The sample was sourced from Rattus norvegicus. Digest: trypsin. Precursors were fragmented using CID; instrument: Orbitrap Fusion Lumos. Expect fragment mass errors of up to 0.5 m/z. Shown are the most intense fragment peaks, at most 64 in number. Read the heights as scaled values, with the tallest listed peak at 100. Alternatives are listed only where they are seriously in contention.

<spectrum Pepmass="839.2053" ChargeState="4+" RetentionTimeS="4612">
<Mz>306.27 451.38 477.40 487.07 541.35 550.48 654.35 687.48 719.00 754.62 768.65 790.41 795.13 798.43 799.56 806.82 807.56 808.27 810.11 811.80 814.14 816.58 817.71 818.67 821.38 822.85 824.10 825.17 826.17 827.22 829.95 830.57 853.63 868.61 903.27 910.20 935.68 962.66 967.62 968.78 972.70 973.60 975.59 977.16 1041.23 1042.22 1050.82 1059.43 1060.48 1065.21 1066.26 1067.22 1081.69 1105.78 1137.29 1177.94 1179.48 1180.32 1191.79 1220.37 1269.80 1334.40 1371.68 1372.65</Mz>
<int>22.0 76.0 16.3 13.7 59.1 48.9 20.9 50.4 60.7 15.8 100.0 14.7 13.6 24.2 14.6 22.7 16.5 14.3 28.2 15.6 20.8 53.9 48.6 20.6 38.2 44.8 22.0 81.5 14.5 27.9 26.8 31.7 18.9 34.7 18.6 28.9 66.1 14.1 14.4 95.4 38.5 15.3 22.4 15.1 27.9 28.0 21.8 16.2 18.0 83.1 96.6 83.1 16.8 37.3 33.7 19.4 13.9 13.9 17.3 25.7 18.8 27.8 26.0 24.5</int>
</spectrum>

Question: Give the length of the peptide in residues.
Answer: 22 residues.

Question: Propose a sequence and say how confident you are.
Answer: [+304.2071]-K[+304.2071]SEQPEEVLSSEEETAGVEHVK[+304.2071] - secure

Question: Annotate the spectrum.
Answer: 451.38 is y1, 477.40 is b3 2+, 487.07 is y6 2+, 541.35 is b4 2+, 550.48 is y2, 687.48 is y3, 719.00 is b7 2+, 768.65 is b8 2+, 807.56 is b2-NH3, 810.11 is y12 2+, 816.58 is y4, 825.17 is b9 2+, 853.63 is y13 2+, 868.61 is b10 2+, 903.27 is b11-H2O 2+, 910.20 is y14 2+, 935.68 is b3-H2O or b20 3+, 967.62 is b12-H2O 2+, 968.78 is b21 3+, 972.70 is y6, 973.60 is y6 isotope, 1041.23 is b13 2+, 1081.69 is b4, 1105.78 is b14 2+, 1137.29 is y18 2+, 1191.79 is b16 2+, 1220.37 is b17 2+, 1269.80 is b18 2+, 1334.40 is b19 2+

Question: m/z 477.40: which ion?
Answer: Peak m/z 477.40 -> b3 2+: the first 3 residues (KSE), charge 2+.

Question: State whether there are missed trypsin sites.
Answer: Uncut after K1; total 1.

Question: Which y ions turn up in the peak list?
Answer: y1, y2, y3, y4, y6, y12, y13, y14 and y18.

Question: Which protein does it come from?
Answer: Receptor-type tyrosine-protein phosphatase N2 (Ptprn2, Q63475), residues 415 to 436.